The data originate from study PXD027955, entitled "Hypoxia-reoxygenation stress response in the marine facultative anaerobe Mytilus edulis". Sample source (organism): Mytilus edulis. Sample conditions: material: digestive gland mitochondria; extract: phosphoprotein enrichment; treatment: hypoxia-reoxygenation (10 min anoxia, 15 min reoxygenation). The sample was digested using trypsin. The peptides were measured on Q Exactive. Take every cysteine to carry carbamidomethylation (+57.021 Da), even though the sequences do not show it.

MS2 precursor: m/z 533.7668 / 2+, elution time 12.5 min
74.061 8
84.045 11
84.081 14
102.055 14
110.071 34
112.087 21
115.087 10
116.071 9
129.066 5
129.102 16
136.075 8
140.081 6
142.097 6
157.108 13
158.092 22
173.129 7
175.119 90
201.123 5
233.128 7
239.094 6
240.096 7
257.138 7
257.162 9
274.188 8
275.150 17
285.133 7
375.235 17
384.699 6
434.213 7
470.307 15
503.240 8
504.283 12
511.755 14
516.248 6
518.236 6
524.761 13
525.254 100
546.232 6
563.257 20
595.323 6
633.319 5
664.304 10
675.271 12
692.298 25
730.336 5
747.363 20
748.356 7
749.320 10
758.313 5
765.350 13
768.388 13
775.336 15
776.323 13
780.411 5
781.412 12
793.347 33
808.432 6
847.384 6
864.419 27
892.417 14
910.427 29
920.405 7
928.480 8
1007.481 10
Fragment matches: 175.119 = y1 +R, 274.188 = y2 +V, 375.235 = y3 +T, 633.319 = y5 +EE, 747.363 = y6 +N, 910.427 = y7 +Y, 434.213 = b3 +RYN, 563.257 = b4 +E, 692.298 = b5 +E, 793.347 = b6 +T, 892.417 = b7 +V, 157.108 = y1-H2O, 158.092 = y1-NH3, 257.162 = y2-NH3, 730.336 = y6-NH3, 546.232 = b4-NH3, 675.271 = b5-NH3, 775.336 = b6-H2O, 776.323 = b6-NH3, 664.304 = a5, 765.350 = a6, 864.419 = a7, 524.761 = precursor-H2O²⁺, 525.254 = precursor-NH3²⁺, 173.129 = TV-CO internal, 201.123 = TV internal, 74.061 = imm T, 84.045 = imm E-H2O, 102.055 = imm E, 112.087 = imm R-NH3, 136.075 = imm Y
Proposed sequence: RYNEETVR
Confidence in the match: very strong, 99%
PTMs: none; Chemical formula: C44H71N15O16; Theoretical neutral mass: 1065.5203 Da; Precursor mass error: -1.2 ppm; Bonds covered: 7 of 7; Order not fixed by the main ion series: none